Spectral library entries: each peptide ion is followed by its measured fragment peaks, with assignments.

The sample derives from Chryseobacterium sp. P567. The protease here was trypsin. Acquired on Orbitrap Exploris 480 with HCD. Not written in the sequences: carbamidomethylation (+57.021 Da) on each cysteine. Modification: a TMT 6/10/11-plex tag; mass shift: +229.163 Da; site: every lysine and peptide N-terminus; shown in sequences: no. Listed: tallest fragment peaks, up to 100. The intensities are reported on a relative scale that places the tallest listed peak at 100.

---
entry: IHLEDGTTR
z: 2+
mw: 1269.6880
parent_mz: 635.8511
Mz: [110.071, 111.044, 112.087, 113.071, 115.086, 116.070, 123.731, 144.076, 155.034, 155.126, 156.123, 157.133, 158.092, 158.129, 173.150, 175.119, 175.156, 186.153, 188.160, 202.078, 223.155, 230.170, 240.660, 251.150, 259.140, 267.116, 276.166, 295.111, 312.178, 315.259, 343.228, 343.254, 351.731, 360.187, 361.723, 362.182, 376.276, 380.192, 390.209, 416.225, 417.209, 419.237, 434.236, 434.274, 447.748, 452.318, 464.633, 464.728, 464.966, 465.301, 475.268, 480.267, 480.312, 489.267, 495.220, 530.784, 532.237, 539.789, 549.263, 552.239, 565.403, 593.396, 604.832, 613.839, 617.883, 626.846, 678.304, 690.433, 696.445, 702.451, 722.439, 765.482, 791.387, 837.465, 868.419, 872.998, 879.373, 884.421, 894.490, 910.440, 911.420, 928.447, 967.538, 977.525, 978.440, 995.536, 1041.527, 1068.577, 1078.550, 1079.547, 1095.548, 1096.547, 1098.553, 1112.568, 1113.569, 1115.725, 1164.779, 1188.604, 1234.754, 1235.759]
rel: [12, 3, 4, 2, 3, 3, 3, 4, 5, 4, 4, 3, 8, 5, 3, 31, 4, 2, 4, 74, 4, 70, 2, 8, 10, 8, 5, 3, 8, 33, 2, 45, 3, 3, 5, 3, 4, 3, 5, 3, 5, 7, 100, 3, 8, 5, 12, 12, 10, 4, 3, 2, 28, 9, 5, 5, 3, 3, 16, 2, 3, 14, 2, 13, 4, 8, 13, 2, 19, 2, 16, 2, 24, 49, 2, 6, 4, 3, 7, 4, 4, 60, 3, 3, 3, 6, 13, 2, 2, 2, 6, 6, 6, 17, 45, 3, 2, 2, 3, 4]
label: ["immonium H", null, "immonium R-NH3", null, null, null, null, null, null, null, null, null, "y1-NH3", null, null, "y1", null, null, null, null, "internal HL-CO", "intact tag", null, "internal HL", "y2-NH3", null, "y2", null, null, "a1", null, "b1", null, "y3-NH3", "b4^2", "internal HLE-H2O", null, "internal HLE", null, "y4-H2O", "y4-NH3", "b5^2", "y4", null, "b6^2", "a2", null, "y8^2", null, null, null, null, "b2", "b7-H2O^2", "internal HLED", null, "y5-NH3", "b8-H2O^2", "y5", null, "a3", "b3", null, null, null, "prec-H2O^2", "y6", null, null, null, "b4", null, "y7", "b5", null, null, null, null, "b6", "y8-H2O", "y8-NH3", "y8", "a7", "b7-H2O", null, "b7", null, null, null, null, null, null, null, null, null, null, null, null, null, null]
Confidence: high, 99%

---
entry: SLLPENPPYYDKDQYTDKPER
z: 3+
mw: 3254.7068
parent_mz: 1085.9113
Mz: [120.695, 120.732, 120.769, 158.045, 159.133, 175.119, 175.156, 176.160, 188.159, 200.055, 201.075, 202.078, 218.066, 227.103, 230.170, 289.207, 317.202, 341.147, 376.276, 379.739, 401.214, 402.291, 412.276, 430.286, 447.311, 515.375, 518.351, 543.370, 605.383, 633.337, 636.268, 716.710, 720.405, 741.454, 758.471, 769.464, 807.441, 832.944, 855.515, 867.459, 869.478, 869.980, 873.501, 876.958, 883.507, 902.973, 905.457, 906.505, 911.975, 927.499, 947.496, 947.988, 980.487, 983.011, 996.029, 996.531, 1009.030, 1024.530, 1025.036, 1028.197, 1033.538, 1066.563, 1071.571, 1080.246, 1080.572, 1108.551, 1109.554, 1138.593, 1139.084, 1178.604, 1187.112, 1187.610, 1236.620, 1244.128, 1244.629, 1248.644, 1249.635, 1265.665, 1266.667, 1279.631, 1309.155, 1348.673, 1357.188, 1357.681, 1381.687, 1414.217, 1429.260, 1448.692, 1471.267, 1514.771, 1518.771, 1519.774, 1541.288, 1541.795, 1549.788, 1550.301, 1615.750, 1737.943, 1956.889, 3289.523]
rel: [7, 16, 7, 4, 3, 25, 3, 5, 4, 27, 5, 58, 43, 6, 38, 7, 27, 8, 7, 27, 12, 14, 6, 72, 10, 19, 5, 100, 7, 12, 6, 3, 4, 8, 71, 16, 10, 5, 6, 3, 25, 34, 4, 4, 28, 4, 4, 8, 4, 5, 4, 7, 4, 6, 5, 12, 4, 4, 7, 4, 4, 7, 4, 6, 22, 7, 11, 4, 10, 9, 15, 56, 5, 5, 12, 6, 11, 10, 12, 5, 4, 4, 8, 48, 3, 7, 3, 4, 5, 6, 4, 7, 3, 9, 3, 19, 5, 3, 4, 3]
label: [null, null, null, null, null, "y1", null, null, null, null, null, null, null, "internal PE", "intact tag", "a1", "b1", "internal PEN", null, "y4^2", "y3", "a2", "b2-H2O", "b2", null, "a3", null, "b3", null, "y8^2", "internal PPYYD", null, null, null, "y4", "b5", null, null, "a6", null, "y10^2", "y10^2 iso1", "y5", null, "b6", null, null, null, null, null, null, null, null, null, "b13^2", null, null, null, null, null, null, null, null, null, null, null, null, "y14^2", null, "y15-NH3^2", "y15^2", null, null, "y16^2", "y16^2 iso1", "y8-NH3", "b17^2", "y8", "y8 iso1", null, null, "y18-NH3^2", "y18^2", null, null, null, null, null, null, null, "b11", null, null, null, null, null, null, "y10", null, null]
Confidence: high, 99%

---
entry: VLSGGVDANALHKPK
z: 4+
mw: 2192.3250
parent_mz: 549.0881
Mz: [110.071, 158.092, 159.076, 186.087, 187.071, 202.077, 215.102, 230.170, 234.168, 237.168, 248.165, 251.150, 256.176, 257.124, 272.124, 284.686, 301.114, 301.243, 304.708, 313.244, 322.205, 323.220, 329.145, 329.239, 330.270, 340.227, 357.739, 360.915, 371.736, 372.151, 376.276, 384.594, 386.260, 397.248, 405.763, 415.797, 416.177, 420.245, 422.608, 427.208, 429.250, 432.765, 442.323, 446.287, 455.317, 464.769, 472.325, 473.328, 483.825, 484.326, 484.628, 489.319, 490.279, 495.324, 511.344, 521.790, 523.318, 529.354, 540.868, 544.833, 545.083, 545.861, 557.308, 568.666, 574.342, 576.387, 581.379, 586.376, 608.408, 615.403, 616.381, 624.896, 633.408, 638.893, 642.394, 643.397, 660.418, 668.928, 673.462, 679.405, 679.740, 682.381, 714.470, 717.927, 726.440, 731.925, 742.465, 793.487, 809.519, 810.519, 830.585, 857.491, 876.511, 923.602, 928.528, 967.646, 979.550, 1042.572, 1113.609, 1226.693]
rel: [30, 3, 4, 8, 4, 10, 6, 49, 6, 3, 8, 3, 2, 4, 4, 10, 6, 4, 3, 4, 4, 7, 3, 13, 5, 2, 2, 3, 8, 4, 10, 2, 9, 2, 2, 40, 3, 2, 2, 3, 7, 2, 14, 5, 5, 7, 3, 100, 4, 88, 3, 2, 3, 9, 4, 2, 3, 12, 41, 6, 7, 6, 15, 2, 5, 28, 4, 14, 3, 4, 2, 4, 27, 7, 2, 93, 3, 15, 2, 2, 3, 3, 6, 5, 21, 2, 23, 3, 2, 5, 6, 45, 2, 3, 16, 3, 3, 8, 11, 6]
label: ["immonium H", "internal AN-CO", "internal DA-CO", "internal AN", "internal DA", null, "internal VD", "intact tag", null, "y2^2", null, "internal LH", null, "internal ANA", "internal GVD", null, "internal DAN", "a1", null, null, null, "y4^3", "internal GGVD", "b1", null, null, null, "y5^3", null, "internal DANA", "y1", "y6^3", null, null, null, "y3^2", null, null, "y7^3", null, null, null, "b2", "y8^3", "y2-H2O", null, null, "y2", null, "y4^2", "y9^3", null, null, "internal HK", "b3-H2O", null, null, "b3", "y5^2", "prec-NH3^4", "prec-NH3^4 iso1", null, null, null, "b13^3", "y6^2", null, "b4", "internal LHK", "a5", null, "y7-NH3^2", "y7^2", null, null, "b5", "y8-NH3^2", "y8^2", null, null, null, "b12^2", "a6", "y9-NH3^2", "y9^2", null, "b6", null, null, null, "y3", "b7", "y13^2", null, "b8", "y4", null, "b9", "b10", "b11"]
Confidence: high, 99%

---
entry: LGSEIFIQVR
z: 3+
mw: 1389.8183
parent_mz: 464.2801
Mz: [112.087, 115.086, 116.070, 120.081, 136.076, 142.097, 158.092, 175.119, 182.129, 183.113, 197.129, 199.071, 200.139, 202.078, 210.124, 225.123, 228.134, 230.170, 233.165, 242.150, 257.161, 258.167, 261.160, 274.187, 299.673, 315.259, 331.703, 333.212, 343.254, 356.184, 367.209, 368.192, 376.276, 377.238, 384.235, 385.219, 389.218, 391.722, 400.276, 402.246, 459.312, 469.297, 487.307, 489.763, 498.304, 515.329, 570.346, 586.339, 588.355, 598.340, 615.347, 616.350, 645.370, 662.398, 683.427, 701.438, 711.424, 729.433, 775.481, 848.505, 876.500]
rel: [1, 1, 2, 74, 1, 1, 6, 18, 1, 2, 1, 2, 2, 12, 1, 1, 2, 6, 15, 5, 5, 1, 4, 9, 2, 3, 1, 2, 6, 2, 5, 3, 3, 1, 4, 7, 5, 1, 9, 37, 6, 10, 22, 2, 2, 48, 1, 1, 32, 5, 3, 100, 2, 62, 2, 11, 1, 27, 5, 2, 6]
label: ["immonium R-NH3", null, null, "immonium F", null, null, "y1-NH3", "y1", null, null, null, null, "internal QV-CO", null, null, null, "internal QV", "intact tag", "internal IF-CO", "internal IQ", "y2-NH3", "y4^2", "internal IF", "y2", null, "a1", "y5^2", null, "b1", null, null, null, null, null, "y3-H2O", "y3-NH3", "internal FIQ", null, "b2", "y3", "a3", "b3-H2O", "b3", null, "y4-NH3", "y4", null, null, "a4", "b4-H2O", null, "b4", "y5-NH3", "y5", null, "a5", "b5-H2O", "b5", "y6", "a6", "b6"]
Confidence: high, 99%